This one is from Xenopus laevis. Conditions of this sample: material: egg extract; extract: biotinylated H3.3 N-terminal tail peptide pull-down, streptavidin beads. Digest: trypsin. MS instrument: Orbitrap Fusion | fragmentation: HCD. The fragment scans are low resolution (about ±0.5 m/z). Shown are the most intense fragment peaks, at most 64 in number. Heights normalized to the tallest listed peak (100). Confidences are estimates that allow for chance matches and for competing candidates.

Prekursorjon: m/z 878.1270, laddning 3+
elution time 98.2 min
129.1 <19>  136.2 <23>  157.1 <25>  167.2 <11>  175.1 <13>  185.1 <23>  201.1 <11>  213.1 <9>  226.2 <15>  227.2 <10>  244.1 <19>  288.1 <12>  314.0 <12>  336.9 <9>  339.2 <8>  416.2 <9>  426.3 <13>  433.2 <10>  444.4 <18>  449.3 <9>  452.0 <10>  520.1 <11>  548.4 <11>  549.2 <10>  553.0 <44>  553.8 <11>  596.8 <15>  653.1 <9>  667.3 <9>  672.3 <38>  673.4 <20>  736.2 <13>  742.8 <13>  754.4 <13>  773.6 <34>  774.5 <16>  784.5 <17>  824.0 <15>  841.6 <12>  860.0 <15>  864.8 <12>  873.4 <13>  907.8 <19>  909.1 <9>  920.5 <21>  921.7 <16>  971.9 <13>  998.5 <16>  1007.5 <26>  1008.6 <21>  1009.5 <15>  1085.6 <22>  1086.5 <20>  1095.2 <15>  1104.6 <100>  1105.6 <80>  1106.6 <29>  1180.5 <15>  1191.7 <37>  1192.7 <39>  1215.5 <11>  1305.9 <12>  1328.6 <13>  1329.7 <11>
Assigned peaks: 129.1 -> a2; 157.1 -> b2; 175.1 -> y1; 226.2 -> b3-H2O; 244.1 -> b3; 288.1 -> y2 or y5 2+; 336.9 -> y6 2+; 339.2 -> b4-H2O; 416.2 -> a5; 426.3 -> b5-H2O; 444.4 -> b5; 553.0 -> y10 2+; 653.1 -> y12 2+; 667.3 -> a8; 672.3 -> y6; 673.4 -> y6 isotope; 773.6 -> y7; 774.5 -> y7 isotope; 920.5 -> y8; 1007.5 -> y9; 1008.6 -> y9 isotope; 1095.2 -> y22 2+; 1104.6 -> y10; 1105.6 -> y10 isotope; 1191.7 -> y11; 1328.6 -> b15; 1329.7 -> b15 isotope
Top candidate: GVSLSPGPGASVTSMLSPSFTPTSVIR [0.99]
Mods: none | Elemental formula: C115H190N30O38S | Calculated mass: 2631.3578 Da | Error: +0.5 ppm | Cleavages seen: 11 of 26 | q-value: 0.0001 | Source protein: Eukaryotic translation initiation factor 4E nuclear import factor 1 S homeolog isoform X1 (eif4enif1.S, A0A8J1LRY4) | Location: 698-724 | Species: Xenopus laevis | Measured neutral mass: 2631.359 Da